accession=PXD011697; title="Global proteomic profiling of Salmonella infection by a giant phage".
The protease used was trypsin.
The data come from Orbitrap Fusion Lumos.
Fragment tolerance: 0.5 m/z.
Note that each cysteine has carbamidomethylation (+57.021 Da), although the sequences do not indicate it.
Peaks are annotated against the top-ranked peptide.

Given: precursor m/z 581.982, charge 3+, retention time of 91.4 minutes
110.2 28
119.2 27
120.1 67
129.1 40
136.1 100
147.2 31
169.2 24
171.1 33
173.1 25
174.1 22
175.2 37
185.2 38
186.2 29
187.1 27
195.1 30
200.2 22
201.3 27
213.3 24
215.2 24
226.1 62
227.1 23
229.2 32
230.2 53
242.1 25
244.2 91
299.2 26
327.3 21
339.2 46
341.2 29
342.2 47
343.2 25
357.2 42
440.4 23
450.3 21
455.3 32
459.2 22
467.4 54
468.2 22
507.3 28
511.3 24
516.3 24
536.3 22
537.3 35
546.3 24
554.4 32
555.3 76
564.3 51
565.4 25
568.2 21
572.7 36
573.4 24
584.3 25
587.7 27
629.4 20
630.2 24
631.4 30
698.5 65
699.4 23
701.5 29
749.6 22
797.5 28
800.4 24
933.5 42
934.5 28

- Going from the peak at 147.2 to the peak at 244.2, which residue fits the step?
  The separation is 97.0, consistent with proline (P) at residue mass 97.1.

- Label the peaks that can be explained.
  m/z 147.2: y1
m/z 244.2: y2
m/z 357.2: y3
m/z 584.3: y5
m/z 698.5: y6
m/z 797.5: y7
m/z 230.2: b2
m/z 327.3: b3
m/z 455.3: b4
m/z 568.2: b5
m/z 129.1: y1-H2O
m/z 226.1: y2-H2O
m/z 339.2: y3-H2O
m/z 299.2: a3
m/z 136.1: imm(Y)
m/z 699.4: y6 isotope

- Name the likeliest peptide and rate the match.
  TQPQLTDYVNNLLPK
Conf.: confident

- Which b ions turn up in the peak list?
  b2, b3, b4 and b5.

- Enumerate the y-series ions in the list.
  y1, y2, y3, y5, y6 and y7.

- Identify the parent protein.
  Uncharacterized protein (SPN3US_0170, G5DER3), residues 443 to 457.

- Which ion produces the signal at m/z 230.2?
  m/z 230.2, ion b2, the first 2 residues (TQ), charge 1+.